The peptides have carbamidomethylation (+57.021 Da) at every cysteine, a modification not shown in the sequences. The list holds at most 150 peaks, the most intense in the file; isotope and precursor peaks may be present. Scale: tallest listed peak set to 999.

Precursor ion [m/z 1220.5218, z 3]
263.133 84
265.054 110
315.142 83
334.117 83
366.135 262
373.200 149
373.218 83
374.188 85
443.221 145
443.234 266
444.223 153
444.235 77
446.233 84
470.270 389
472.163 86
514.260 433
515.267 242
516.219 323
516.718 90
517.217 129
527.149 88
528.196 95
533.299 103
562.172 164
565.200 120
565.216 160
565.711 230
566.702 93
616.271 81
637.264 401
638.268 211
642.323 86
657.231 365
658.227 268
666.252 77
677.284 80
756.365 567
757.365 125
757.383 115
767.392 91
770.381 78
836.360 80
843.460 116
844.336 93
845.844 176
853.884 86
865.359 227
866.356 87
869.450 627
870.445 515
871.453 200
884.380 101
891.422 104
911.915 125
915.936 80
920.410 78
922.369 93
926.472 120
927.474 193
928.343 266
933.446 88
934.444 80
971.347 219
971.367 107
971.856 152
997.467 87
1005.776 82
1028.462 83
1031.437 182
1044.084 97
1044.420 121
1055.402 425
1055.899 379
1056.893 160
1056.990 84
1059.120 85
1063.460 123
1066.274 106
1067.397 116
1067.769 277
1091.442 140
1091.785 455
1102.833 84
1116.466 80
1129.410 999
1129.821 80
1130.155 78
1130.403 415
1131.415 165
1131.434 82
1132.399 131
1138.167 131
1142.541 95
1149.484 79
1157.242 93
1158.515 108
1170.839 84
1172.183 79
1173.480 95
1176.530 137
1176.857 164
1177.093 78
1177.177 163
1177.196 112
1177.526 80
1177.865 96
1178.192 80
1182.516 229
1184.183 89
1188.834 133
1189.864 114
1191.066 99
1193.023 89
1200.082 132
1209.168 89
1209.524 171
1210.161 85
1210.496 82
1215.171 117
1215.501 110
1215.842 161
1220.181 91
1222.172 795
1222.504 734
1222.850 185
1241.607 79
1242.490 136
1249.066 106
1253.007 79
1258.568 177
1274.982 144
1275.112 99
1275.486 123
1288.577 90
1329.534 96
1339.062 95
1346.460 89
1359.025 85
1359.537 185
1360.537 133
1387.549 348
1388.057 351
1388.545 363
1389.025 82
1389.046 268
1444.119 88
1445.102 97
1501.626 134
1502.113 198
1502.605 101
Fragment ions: {"373.218": "y(3)", "443.234": "b(4)-NH3", "444.235": "b(4)-NH3 13C", "470.270": "y(4)", "514.260": "b(5)-NH3", "515.267": "b(5)-NH3 13C", "516.219": "y(9)-H3PO4^2+", "516.718": "y(9)-H3PO4^2+ 13C", "565.216": "y(9)^2+", "616.271": "y(11)-H3PO4^2+", "637.264": "y(5)", "638.268": "y(5) 13C", "642.323": "b(6)-NH3", "756.365": "b(7)-NH3", "757.365": "b(7)-NH3 13C", "767.392": "y(7)-H3PO4", "844.336": "y(15)^2+", "865.359": "y(7)", "866.356": "y(7) 13C", "869.450": "b(8)-NH3", "922.369": "y(17)-H3PO4^2+", "926.472": "b(9)-NH3", "971.367": "y(17)^2+", "1031.437": "y(9)-H3PO4", "1055.402": "y(19)^2+", "1055.899": "y(19)^2+ 13C", "1129.410": "y(9)", "1209.524": "b(25)^2+", "1242.490": "y(10)", "1274.982": "y(24)^2+", "1275.486": "y(24)^2+ 13C", "1329.534": "y(11)", "1359.025": "y(26)^2+", "1359.537": "y(26)^2+ 13C", "1387.549": "y(27)^2+", "1388.057": "y(27)^2+ 13C", "1444.119": "y(28)^2+"}
First choice: QFIAAQNLGPASGHGTPASS(+79.97)PSSSSLPS(+79.97)PMS(+79.97)PTPR
Match confidence: uncertain
Alternatives: QFIAAQNLGPASGHGTPAS(+79.97)SPSSSSLPS(+79.97)PMS(+79.97)PTPR - outside chance; QFIAAQNLGPASGHGTPASSPSS(+79.97)SSLPS(+79.97)PMS(+79.97)PTPR - outside chance; QFIAAQNLGPASGHGTPASSPS(+79.97)SSSLPS(+79.97)PMS(+79.97)PTPR - outside chance
The fragments leave the site open.

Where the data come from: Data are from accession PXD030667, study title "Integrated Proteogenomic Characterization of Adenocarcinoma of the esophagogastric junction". The sample comes from Homo sapiens. Digestion: trypsin. The mass spectrometer used for acquisition was autoflex.